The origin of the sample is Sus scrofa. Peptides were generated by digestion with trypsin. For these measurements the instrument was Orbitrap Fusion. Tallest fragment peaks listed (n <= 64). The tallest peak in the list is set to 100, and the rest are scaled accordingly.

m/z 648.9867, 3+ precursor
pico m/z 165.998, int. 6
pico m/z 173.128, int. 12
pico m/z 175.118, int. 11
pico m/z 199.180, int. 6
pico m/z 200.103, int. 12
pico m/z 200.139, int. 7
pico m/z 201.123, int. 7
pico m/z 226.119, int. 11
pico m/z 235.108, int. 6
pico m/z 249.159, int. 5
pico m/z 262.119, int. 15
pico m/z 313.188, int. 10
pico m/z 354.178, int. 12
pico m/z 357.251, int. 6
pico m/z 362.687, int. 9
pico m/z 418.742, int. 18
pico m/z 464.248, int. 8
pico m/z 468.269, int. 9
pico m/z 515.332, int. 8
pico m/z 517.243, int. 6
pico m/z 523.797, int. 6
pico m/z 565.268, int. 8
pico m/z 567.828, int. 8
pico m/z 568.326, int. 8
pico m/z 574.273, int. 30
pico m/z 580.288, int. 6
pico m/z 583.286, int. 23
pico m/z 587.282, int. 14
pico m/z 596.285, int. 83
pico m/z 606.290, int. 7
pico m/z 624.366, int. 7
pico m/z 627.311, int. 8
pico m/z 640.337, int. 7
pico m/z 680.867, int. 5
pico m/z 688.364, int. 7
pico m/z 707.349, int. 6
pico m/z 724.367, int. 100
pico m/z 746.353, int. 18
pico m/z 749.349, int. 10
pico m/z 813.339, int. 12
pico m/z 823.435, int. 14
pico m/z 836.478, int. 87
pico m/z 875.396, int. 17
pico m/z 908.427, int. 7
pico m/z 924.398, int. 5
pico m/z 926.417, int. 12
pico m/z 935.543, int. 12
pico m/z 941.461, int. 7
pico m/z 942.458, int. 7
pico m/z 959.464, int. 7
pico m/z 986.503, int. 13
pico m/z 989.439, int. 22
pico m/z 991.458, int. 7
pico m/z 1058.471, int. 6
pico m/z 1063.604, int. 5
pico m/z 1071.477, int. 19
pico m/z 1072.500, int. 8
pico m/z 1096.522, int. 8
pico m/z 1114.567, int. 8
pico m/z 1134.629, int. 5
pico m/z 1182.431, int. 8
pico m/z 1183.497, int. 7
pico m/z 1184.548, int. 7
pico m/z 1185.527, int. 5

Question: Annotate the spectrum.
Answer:
175.12 y_1
464.25 y_4
627.31 y_5
724.37 y_6
362.69 y_6++
823.44 y_7
986.50 y_8
1114.57 y_9
262.12 b_2
606.29 b_6
959.46 b_9
354.18 y_6-NH3++
941.46 b_9-H2O
517.24 int. PQQY
942.46 b_9-H2O isotope

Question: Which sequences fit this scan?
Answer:
1) FNVSGTPQQYVPYSTTR	very strong

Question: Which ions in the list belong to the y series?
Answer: y1, y4, y5, y6, y7, y8 and y9.

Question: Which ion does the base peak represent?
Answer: m/z 724.367 corresponds to y_6, i.e. the last 6 residues (PYSTTR), charge 1+.